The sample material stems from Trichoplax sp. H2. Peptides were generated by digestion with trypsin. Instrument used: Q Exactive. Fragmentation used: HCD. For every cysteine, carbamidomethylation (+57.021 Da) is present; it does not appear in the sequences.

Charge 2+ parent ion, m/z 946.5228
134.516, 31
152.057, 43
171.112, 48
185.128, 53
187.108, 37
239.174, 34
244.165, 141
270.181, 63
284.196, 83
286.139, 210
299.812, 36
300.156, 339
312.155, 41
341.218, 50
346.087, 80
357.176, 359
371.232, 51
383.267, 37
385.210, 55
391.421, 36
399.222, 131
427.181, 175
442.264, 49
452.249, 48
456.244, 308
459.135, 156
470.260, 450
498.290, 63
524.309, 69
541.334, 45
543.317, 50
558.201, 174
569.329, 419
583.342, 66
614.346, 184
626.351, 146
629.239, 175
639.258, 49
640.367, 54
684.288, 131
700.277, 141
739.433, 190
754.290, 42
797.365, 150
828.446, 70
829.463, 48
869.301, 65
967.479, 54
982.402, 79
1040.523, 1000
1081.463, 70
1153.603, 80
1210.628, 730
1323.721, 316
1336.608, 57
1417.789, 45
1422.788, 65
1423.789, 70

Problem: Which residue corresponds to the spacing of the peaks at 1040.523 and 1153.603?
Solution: The spacing of 113.080 matches leucine or isoleucine (L/I), whose residue mass is 113.084.

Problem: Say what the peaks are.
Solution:
internal VA 171.112
b2 185.128
y2 244.165
internal VAV 270.181
internal AVI 284.196
internal ADV 286.139
b3 300.156
internal PDV 312.155
internal AVIG 341.218
internal ADVA 357.176
internal VAVI 383.267
internal DVAV 385.210
b4 399.222
internal PDVD 427.181
a5 442.264
b5-18 452.249
b5 470.260
a6 541.334
y5 543.317
b6 569.329
y6 614.346
b8 739.433
y8 828.446
y10 1040.523
y11 1153.603
y12 1210.628
y13 1323.721
y14 1422.788
y14 13C 1423.789

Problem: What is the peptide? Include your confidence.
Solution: IADVAVIGIPDVDAGELPK (99%)

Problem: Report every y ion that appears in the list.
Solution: y2, y5, y6, y8, y10, y11, y12, y13 and y14.

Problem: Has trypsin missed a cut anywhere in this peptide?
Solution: Missed sites: 0.